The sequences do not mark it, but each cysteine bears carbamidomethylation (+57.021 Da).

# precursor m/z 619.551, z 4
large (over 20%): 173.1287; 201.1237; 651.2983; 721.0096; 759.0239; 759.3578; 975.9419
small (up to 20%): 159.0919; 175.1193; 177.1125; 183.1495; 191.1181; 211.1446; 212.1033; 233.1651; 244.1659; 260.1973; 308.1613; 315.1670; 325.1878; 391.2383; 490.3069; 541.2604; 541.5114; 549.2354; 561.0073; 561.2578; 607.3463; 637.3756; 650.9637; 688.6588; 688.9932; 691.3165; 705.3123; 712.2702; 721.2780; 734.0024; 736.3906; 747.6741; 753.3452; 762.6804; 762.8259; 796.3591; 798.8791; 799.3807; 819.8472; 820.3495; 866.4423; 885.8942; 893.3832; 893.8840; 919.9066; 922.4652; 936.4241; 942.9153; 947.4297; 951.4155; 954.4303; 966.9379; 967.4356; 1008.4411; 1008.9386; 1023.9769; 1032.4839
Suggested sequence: SINPLGGFVHYGEVTNDFVMLK plus a potassium ion in place of a proton (+37.956 Da), site not determined
Assignment confidence: 0.90
Explained peaks:
a2: 173.1287
internal-PL-CO: 183.1495
b2: 201.1237
internal-PL: 211.1446
internal-NP: 212.1033
y2: 260.1973
b3: 315.1670
internal-INP: 325.1878
y3: 391.2383
y4: 490.3069
y5: 637.3756
y17³⁺: 650.9637
y17³⁺ M+1: 651.2983
y18³⁺: 688.6588
y18³⁺ M+1: 688.9932
b13²⁺: 705.3123
y19³⁺: 721.0096
y20³⁺: 759.0239
y20³⁺ M+1: 759.3578
b15-H2O²⁺: 796.3591
y7: 866.4423
b17²⁺: 919.9066
y16²⁺: 947.4297
y17-H2O²⁺: 966.9379
y17-NH3²⁺: 967.4356
y17²⁺: 975.9419
y18-NH3²⁺: 1023.9769
y18²⁺: 1032.4839

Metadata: The sample under study is from Cricetulus griseus. The sample: strain: CHO-K1GS (non-antibody producing); material: cell pellet; medium: CD FortiCHO with 4 mM L-glutamine; treatment: cycloheximide before harvest; dose: 100 µg/ml for 5 min; time: 96 h (exponential phase). Digested with trypsin. Peptides were fragmented with HCD and the spectra were recorded on Orbitrap Eclipse.